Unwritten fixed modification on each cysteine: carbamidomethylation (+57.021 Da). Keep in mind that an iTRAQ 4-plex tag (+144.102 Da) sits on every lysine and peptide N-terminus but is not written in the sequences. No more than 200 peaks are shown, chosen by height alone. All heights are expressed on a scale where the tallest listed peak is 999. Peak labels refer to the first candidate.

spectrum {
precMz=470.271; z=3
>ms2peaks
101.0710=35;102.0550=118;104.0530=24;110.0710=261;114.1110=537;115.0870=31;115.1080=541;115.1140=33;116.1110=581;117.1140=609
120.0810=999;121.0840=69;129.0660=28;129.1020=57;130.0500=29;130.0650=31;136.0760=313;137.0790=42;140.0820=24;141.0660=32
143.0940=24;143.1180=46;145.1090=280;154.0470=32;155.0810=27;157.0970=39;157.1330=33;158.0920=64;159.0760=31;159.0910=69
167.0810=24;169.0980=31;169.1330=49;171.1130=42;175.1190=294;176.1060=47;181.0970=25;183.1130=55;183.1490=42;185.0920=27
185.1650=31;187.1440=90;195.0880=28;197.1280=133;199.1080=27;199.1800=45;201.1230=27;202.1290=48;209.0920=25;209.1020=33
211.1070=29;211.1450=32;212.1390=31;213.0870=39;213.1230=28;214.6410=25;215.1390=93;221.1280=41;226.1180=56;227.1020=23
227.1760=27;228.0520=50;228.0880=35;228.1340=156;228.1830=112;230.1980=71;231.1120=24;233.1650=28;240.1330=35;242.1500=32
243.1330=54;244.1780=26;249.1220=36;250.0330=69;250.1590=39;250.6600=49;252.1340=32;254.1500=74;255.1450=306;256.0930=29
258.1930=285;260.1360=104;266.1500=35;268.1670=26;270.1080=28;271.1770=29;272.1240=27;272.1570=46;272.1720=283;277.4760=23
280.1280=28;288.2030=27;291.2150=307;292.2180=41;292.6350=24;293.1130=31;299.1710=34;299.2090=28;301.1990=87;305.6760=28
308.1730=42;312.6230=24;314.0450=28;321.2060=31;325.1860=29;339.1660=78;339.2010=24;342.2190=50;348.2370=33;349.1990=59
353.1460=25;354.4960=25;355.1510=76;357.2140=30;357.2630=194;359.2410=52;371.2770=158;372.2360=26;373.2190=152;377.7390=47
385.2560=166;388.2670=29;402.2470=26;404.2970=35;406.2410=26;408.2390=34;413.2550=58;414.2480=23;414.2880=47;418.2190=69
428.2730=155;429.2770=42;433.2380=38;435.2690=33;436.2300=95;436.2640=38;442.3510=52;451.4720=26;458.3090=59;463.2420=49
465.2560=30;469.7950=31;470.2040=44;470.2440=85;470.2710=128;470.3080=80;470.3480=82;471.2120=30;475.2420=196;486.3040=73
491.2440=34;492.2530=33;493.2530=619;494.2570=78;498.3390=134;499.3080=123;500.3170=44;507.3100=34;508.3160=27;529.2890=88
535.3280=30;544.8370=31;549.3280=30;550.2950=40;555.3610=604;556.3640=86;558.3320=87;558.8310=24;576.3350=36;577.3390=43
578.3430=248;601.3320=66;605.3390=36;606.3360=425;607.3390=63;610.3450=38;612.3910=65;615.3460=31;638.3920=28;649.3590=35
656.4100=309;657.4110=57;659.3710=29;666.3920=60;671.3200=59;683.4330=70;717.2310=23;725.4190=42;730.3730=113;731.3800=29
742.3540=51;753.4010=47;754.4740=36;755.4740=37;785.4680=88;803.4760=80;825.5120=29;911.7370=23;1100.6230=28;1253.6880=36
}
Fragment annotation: 175.12 y1 +R, 272.17 y2 +P, 385.26 y3 +I, 498.34 y4 +L, 555.36 y5 +G, 656.41 y6 +T, 803.48 y7 +F, 202.13 b1 +G, 349.20 b2 +F, 436.23 b3 +S, 493.25 b4 +G, 606.34 b5 +L, 753.40 b6 +F, 158.09 y1-NH3, 255.15 y2-NH3, 638.39 y6-H2O, 785.47 y7-H2O, 418.22 b3-H2O, 475.24 b4-H2O, 321.21 a2, 408.24 a3, 465.26 a4, 578.34 a5, 470.27 prec^3, 141.07 int. TG-H2O, 143.12 int. GL-CO, 159.08 int. TG, 171.11 int. GL, 183.15 int. IP-CO, 199.18 int. LI-CO, 211.15 int. IP, 221.13 int. FT-CO, 227.18 int. LI, 231.11 int. FT-H2O, 249.12 int. FT, 120.08 imm. F, 145.11 whole tag, 114.11 reporter, 115.11 reporter, 115.11 reporter, 116.11 reporter, 117.11 reporter, 121.08 imm. F M+1, 494.26 b4 M+1, 556.36 y5 M+1, 607.34 b5 M+1, 657.41 y6 M+1
Call: GFSGLFTGLIPR (confidence 99%)
PTMs: only the fixed ones
Formula: C64[13C]3H105N16[15N]O16
Monoisotopic mass: 1407.7996 Da

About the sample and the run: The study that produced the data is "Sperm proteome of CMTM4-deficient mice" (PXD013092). The origin of the sample is Mus musculus. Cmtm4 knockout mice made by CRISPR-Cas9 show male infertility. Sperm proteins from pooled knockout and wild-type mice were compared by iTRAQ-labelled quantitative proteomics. Experimental condition: material: sperm; itraq mix: Cmtm4 knockout and wild type. The protein sample was treated with trypsin for digestion. For these measurements the instrument was Q Exactive.